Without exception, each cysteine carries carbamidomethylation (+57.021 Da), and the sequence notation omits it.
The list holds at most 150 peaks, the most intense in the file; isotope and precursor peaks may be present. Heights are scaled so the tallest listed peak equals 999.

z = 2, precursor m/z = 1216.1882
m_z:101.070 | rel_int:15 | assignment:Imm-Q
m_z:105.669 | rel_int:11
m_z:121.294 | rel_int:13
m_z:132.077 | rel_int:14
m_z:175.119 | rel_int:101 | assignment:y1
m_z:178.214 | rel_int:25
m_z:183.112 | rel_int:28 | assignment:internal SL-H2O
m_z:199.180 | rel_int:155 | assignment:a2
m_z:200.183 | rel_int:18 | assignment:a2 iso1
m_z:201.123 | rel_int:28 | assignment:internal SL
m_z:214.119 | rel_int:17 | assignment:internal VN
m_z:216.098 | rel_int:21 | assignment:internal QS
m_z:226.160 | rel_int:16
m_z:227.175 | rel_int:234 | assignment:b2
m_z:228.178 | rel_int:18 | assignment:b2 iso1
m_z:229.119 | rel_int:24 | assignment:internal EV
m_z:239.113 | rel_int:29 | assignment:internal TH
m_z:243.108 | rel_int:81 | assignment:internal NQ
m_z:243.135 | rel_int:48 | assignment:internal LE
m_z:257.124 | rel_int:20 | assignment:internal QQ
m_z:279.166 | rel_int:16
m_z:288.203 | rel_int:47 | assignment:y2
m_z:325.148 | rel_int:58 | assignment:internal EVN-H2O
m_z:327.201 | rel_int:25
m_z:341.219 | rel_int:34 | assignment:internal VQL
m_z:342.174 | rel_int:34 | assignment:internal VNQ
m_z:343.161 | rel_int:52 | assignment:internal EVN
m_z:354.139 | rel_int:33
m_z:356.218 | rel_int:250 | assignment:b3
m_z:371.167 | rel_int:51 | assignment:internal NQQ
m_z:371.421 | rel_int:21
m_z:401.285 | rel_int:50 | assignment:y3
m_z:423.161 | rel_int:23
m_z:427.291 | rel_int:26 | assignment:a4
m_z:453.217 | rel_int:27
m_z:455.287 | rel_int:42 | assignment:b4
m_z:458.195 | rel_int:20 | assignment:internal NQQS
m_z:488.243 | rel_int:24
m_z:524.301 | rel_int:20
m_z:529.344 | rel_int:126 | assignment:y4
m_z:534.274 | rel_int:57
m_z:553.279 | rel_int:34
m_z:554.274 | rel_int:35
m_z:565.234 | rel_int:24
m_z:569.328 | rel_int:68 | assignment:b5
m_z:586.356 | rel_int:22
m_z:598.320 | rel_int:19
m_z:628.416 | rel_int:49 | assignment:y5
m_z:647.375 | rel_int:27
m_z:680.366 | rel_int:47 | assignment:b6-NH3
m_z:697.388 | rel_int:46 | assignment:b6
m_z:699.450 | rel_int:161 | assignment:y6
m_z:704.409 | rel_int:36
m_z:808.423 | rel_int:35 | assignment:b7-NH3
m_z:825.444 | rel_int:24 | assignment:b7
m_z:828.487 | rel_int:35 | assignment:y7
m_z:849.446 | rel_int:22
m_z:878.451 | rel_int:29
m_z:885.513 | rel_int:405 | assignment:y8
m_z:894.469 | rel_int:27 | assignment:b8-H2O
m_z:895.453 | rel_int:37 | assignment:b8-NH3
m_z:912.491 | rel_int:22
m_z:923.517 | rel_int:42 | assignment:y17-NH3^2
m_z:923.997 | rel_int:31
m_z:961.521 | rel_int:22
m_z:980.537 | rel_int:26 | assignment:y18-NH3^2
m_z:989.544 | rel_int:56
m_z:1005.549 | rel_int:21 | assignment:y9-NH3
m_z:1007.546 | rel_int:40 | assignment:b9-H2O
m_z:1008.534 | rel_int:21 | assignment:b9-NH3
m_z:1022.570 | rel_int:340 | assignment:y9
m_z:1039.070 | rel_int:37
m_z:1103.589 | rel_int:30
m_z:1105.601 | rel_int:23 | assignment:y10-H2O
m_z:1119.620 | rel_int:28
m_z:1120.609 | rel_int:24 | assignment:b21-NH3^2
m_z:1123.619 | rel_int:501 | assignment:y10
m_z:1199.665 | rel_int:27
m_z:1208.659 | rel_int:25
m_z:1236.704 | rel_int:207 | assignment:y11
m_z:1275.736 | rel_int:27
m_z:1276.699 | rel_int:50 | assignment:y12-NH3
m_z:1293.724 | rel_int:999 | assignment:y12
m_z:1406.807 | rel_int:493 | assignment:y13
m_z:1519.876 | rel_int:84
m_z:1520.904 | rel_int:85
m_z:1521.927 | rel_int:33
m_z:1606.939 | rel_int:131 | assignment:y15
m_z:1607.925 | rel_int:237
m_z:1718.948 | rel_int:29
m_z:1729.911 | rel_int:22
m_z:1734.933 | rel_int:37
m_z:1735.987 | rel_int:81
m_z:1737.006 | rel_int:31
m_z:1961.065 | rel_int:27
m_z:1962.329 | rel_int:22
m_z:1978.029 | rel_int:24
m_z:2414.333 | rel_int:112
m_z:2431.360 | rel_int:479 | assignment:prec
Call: LLEVNQQSLLGLTHGEAVQLLR 99%
Monoisotopic mass: 2430.3595 Da | Bond coverage: 19 of 21 | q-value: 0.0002 | Precursor neutral mass: 2430.362 Da | Stretches of unproven order: S8-L9

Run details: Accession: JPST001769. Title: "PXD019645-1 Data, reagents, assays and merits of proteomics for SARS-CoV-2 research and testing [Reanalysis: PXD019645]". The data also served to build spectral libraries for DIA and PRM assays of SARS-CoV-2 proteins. For digestion, trypsin was used. Instrument = Orbitrap Fusion Lumos.